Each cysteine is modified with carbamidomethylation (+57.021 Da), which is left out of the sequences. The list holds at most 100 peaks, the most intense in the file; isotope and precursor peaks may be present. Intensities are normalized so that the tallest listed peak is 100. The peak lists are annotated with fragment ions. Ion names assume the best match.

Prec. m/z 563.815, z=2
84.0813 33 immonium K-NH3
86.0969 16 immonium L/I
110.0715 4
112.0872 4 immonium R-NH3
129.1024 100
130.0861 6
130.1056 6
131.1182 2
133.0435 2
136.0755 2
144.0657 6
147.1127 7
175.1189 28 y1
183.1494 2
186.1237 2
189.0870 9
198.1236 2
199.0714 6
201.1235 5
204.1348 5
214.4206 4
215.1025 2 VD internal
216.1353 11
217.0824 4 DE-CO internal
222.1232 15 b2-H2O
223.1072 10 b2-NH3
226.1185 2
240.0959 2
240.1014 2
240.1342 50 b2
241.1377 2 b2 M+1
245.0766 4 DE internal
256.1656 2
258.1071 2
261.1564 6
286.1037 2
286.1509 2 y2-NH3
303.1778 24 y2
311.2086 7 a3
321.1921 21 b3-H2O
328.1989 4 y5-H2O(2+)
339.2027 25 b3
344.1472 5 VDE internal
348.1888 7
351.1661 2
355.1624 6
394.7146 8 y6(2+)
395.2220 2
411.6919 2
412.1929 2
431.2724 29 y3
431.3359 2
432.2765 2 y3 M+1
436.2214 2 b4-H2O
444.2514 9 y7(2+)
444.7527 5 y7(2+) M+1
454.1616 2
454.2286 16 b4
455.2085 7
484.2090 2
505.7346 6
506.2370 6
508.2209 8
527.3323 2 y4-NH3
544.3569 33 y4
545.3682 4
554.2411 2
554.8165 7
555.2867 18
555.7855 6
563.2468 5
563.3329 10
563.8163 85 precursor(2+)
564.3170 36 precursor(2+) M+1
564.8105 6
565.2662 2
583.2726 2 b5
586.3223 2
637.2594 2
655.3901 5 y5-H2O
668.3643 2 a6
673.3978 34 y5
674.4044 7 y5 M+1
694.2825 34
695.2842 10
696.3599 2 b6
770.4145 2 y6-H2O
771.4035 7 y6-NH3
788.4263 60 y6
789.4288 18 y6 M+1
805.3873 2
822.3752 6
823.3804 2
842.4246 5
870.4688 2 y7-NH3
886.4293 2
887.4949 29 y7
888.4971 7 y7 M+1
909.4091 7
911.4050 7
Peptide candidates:
1) (-17.03)-QKVDELKQR - 0.99
Formula: C48H83N15O16; Calculated monoisotopic mass: 1125.6142 Da; Intensity explained: 63%; Bond coverage: 7 of 8; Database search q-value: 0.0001; Organism: Dreissena polymorpha; Residues whose order the peaks leave open: Q1-K2

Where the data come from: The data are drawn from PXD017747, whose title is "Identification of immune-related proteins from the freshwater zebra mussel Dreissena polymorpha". The material is from Dreissena polymorpha. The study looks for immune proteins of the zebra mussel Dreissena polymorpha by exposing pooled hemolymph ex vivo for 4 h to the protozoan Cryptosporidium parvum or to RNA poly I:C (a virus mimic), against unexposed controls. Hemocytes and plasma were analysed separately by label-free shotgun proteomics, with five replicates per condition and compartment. Proteins were subjected to digestion with trypsin. Instrument | Q Exactive HF.